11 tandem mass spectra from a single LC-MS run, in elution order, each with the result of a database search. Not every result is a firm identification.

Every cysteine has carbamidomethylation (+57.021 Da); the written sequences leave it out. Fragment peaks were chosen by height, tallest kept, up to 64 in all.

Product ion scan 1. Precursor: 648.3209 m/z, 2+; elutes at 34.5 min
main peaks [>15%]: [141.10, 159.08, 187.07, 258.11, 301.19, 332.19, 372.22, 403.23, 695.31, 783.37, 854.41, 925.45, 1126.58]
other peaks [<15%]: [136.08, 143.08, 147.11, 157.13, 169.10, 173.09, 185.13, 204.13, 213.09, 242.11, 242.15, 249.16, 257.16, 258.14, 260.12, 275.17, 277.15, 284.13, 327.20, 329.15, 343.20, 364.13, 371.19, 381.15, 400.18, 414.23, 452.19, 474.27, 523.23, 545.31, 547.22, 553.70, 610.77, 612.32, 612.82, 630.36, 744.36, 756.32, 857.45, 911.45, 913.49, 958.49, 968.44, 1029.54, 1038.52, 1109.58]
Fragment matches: nothing assigned
Proposed sequence: unidentified

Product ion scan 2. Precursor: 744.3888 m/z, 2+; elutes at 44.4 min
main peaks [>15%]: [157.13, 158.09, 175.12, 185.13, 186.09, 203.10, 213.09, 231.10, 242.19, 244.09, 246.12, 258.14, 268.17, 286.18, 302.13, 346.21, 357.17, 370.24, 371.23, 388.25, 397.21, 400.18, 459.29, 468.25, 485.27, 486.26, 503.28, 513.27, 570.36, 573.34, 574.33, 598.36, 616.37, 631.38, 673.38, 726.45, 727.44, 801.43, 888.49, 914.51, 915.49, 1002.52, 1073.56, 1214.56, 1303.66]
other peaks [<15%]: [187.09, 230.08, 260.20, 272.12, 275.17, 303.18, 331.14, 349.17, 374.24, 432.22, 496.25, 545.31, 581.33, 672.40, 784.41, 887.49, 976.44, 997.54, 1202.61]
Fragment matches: a2 157.13; b2 185.13; b5-18 468.25; y9 1002.52; y10 1073.56; y3 346.21; b5 486.26; b3-18 268.17; internal TEA 302.13; y4 459.29; y2-17 258.14; b3 286.18; y12 1303.66; y5 573.34; b4-18 397.21; y8 887.49; y6 672.40; y2 275.17; y11 1202.61
Proposed sequence: ALTEAN[+0.9840]SQVNLAQK
Match confidence: 65%
Also possible: ALTEANSQVN[+0.9840]LAQK - 25%; ALTEANSQ[+0.9840]VNLAQK - 10%

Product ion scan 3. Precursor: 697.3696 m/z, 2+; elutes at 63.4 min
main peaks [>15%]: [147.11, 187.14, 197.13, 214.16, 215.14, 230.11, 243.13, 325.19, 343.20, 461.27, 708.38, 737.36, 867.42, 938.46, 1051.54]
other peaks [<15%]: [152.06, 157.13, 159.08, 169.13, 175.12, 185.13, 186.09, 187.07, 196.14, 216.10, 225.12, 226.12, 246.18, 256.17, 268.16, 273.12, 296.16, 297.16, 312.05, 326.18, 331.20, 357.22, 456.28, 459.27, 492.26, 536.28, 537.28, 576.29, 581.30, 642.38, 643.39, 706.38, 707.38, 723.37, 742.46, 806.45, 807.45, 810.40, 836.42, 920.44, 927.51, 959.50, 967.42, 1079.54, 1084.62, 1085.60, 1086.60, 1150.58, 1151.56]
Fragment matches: b2 215.14; b2-18 197.13; y9 938.46; y8 867.42; b3-18 325.19; y4 461.27; b3 343.20; internal TQ 230.11; y10 1051.54; y1 147.11; a2 187.14; y5 576.29; y11-18^2 581.30; internal LA 185.13; y7 810.40; internal LA-28 157.13; internal SQ 216.10; y6 723.37; y3-17 357.22; y9-18 920.44; y2 246.18; b4 456.28
Proposed sequence: LTQLAGSFN[+0.9840]SQVK
Match confidence: 99%
Molecular formula: C61H100N16O21
Mass error: -0.2 ppm
Order taken from the database: L1-T2, S10-Q11

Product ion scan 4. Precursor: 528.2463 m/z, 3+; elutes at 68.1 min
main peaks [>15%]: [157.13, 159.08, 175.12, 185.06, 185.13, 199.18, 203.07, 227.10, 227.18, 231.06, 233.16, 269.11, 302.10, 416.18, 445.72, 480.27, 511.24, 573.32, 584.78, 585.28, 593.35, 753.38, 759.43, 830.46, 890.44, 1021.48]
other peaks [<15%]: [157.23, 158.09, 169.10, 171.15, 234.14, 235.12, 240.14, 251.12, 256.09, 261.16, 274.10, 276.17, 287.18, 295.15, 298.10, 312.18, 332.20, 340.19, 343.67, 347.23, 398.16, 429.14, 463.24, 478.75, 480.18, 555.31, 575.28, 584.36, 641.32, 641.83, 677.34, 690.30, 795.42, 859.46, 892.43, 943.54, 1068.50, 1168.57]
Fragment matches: b2 231.06; y4 480.27; y6 753.38; y7^2 445.72; y1 175.12; a2 203.07; b3 302.10; y5 593.35; y7 890.44; internal LF-28 233.16; y8^2 511.24; internal AL 185.13; internal MH 269.11; y8 1021.48; internal AL-28 157.13; y9^2 iso1 585.28; y9^2 584.78; internal FMH 416.18; internal HC 298.10; y10^2 641.32; y2 312.18; internal ALF 332.20; a3 274.10; internal LF 261.16; y4-17 463.24; internal MHC 429.14; y1-17 158.09; y2-17 295.15
Proposed sequence: DDALFMHCLPAHR
Match confidence: 99%
Molecular formula: C68H103N21O19S2
Mass error: -0.6 ppm
Order taken from the database: P10-A11

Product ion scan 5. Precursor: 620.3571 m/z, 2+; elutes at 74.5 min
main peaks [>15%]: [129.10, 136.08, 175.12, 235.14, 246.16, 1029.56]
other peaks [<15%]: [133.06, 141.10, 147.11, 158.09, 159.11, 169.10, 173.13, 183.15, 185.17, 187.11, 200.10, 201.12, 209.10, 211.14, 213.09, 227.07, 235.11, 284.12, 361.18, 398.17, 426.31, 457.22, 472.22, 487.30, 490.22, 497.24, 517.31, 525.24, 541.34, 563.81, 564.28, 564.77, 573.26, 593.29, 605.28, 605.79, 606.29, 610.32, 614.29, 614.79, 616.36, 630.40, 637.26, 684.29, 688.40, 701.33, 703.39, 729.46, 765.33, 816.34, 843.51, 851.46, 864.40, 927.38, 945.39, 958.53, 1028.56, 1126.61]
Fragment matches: y2 246.16; y1 175.12; y10 1029.56; y6 630.40; y9 958.53; internal PAN[+0.9840] 284.12; y5 517.31; y1-17 158.09; y8 843.51; y11^2 563.81; internal PAN[+0.9840]NV 497.24; a2 183.15; b6-17 593.29; b2 211.14; internal PAN[+0.9840]N 398.17; y11 1126.61; y7 729.46; b6 610.32
Proposed sequence: LPAN[+0.9840]NVLLTGAR
Match confidence: 98%
Molecular formula: C54H94N16O17
Mass error: +1.1 ppm
Order taken from the database: L8-G10

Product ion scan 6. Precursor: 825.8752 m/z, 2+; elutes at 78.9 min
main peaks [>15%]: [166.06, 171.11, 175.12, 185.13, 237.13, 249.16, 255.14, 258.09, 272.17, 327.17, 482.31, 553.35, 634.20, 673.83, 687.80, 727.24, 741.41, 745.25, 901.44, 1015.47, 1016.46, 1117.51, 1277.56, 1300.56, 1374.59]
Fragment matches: y10 1117.51; y9 1016.46; y8 901.44; y1 175.12; y12^2 687.80; y12 1374.59; y11 1277.56; y4 482.31; internal PC 258.09; a2 249.16; y7 741.41; y5 553.35; y2 272.17; y2-17 255.14; internal PCTN[+0.9840]C 634.20
Proposed sequence: LYPCTN[+0.9840]CGMAPLPR
Match confidence: 98%
Molecular formula: C70H111N19O21S3
Mass error: -0.3 ppm
Order taken from the database: L1-Y2, G8-M9, P11-L12

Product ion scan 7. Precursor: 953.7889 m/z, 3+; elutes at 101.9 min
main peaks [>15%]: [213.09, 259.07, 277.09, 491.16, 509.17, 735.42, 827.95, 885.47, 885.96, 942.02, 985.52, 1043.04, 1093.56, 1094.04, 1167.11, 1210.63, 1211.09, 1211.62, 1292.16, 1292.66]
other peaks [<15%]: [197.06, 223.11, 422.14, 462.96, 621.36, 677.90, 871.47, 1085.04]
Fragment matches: y16^2 827.95; y19^2 985.52; y21^2 1093.56; y20^2 1043.04; b2-18 259.07; y22^2 1167.11; y17^2 885.47; y24^2 iso1 1292.66; y23^2 1210.63; b2 277.09; y18^2 942.02; y24^2 1292.16; b2-64 213.09; b4-18 509.17; y21-17^2 1085.04; b3-18 422.14; y9 871.47; y13^2 677.90; y12^2 621.36
Proposed sequence: EM[+15.9949]YSFTDSLN[+0.9840]GENLTLRPEGTAAAVR
Match confidence: 80%
Also possible: EM[+15.9949]YSFTDSLNGEN[+0.9840]LTLRPEGTAAAVR - 10%

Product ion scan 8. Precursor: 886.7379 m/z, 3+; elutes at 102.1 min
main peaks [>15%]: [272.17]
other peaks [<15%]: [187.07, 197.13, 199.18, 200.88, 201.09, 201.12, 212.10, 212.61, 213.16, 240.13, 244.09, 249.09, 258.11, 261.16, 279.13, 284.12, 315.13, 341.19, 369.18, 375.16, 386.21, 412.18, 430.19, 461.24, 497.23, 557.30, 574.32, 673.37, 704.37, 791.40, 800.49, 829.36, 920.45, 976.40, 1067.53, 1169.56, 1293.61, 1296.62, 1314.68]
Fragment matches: y2 272.17; internal AEQT 430.19; internal DQAP 412.18; b9-18 976.40; b2 249.09; y7 791.40; internal APA 240.13; y8 920.45; y6 704.37; internal QD 244.09; y5 557.30; internal EQ 258.11; internal AE 201.09; y11 1296.62; internal DQA 315.13; internal PAAEQ 497.23
Proposed sequence: TM[+15.9949]TTTQDQAPAAEQTFESFGLDPR
Match confidence: 90%
Molecular formula: C112H172N30O43S
Mass error: +0.1 ppm
Order taken from the database: T1-M2, T3-E13, Q14-F16, G20-D22, P23-R24

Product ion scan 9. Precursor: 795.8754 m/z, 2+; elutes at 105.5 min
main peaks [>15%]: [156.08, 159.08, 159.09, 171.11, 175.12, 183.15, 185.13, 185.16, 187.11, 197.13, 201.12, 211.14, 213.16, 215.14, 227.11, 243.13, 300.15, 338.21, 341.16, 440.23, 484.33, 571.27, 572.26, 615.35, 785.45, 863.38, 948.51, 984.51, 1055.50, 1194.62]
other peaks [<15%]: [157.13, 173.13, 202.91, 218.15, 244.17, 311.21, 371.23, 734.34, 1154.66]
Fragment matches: a2 215.14; b2 243.13; y1 156.08; y3 341.16; b3-18 338.21; y2 227.11; y7 863.38; y5 571.27; y4 440.23; y6 734.34
Proposed sequence: ELIADSVEYMVNAH
Match confidence: 99%
Molecular formula: C69H107N17O24S
Mass error: -2.1 ppm
Order taken from the database: E1-L2, I3-V7

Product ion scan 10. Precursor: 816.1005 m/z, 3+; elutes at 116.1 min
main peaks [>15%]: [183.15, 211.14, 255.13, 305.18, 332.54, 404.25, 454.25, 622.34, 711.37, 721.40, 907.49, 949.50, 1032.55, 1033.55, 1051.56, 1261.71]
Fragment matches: y9 907.49; b10-17 1033.55; b10-18 1032.55; b7 721.40; internal PI-28 183.15; internal PI 211.14; y7 711.37; b9 949.50; y9^2 454.25; b6 622.34
Proposed sequence: VTLNHGVVETPIFMPVGTYGSVK picked at isotope +1
Match confidence: 60%

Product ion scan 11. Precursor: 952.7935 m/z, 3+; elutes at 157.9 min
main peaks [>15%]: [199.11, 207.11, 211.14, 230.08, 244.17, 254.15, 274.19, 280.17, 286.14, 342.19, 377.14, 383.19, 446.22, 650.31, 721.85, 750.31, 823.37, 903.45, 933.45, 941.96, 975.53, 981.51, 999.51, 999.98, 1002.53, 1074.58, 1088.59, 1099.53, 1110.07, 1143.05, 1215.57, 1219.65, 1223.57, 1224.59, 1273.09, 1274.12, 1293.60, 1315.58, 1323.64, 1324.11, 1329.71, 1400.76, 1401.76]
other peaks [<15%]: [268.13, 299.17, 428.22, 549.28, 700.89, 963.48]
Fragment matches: y20^2 1223.57; y21^2 1273.09; b2 211.14; y22^2 1323.64; y16^2 999.98; y11^2 721.85; y15-18^2 933.45
Proposed sequence: IPTVCSSLDQALEYLDN[+0.9840]DREFLTR
Match confidence: 50%

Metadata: Taxonomy: Cupriavidus metallidurans CH34. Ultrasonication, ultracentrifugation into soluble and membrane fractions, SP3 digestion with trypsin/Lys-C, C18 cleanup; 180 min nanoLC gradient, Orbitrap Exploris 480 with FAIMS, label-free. Proteolysis: trypsin. The instrument was Orbitrap Exploris 480, and the fragmentation method was HCD.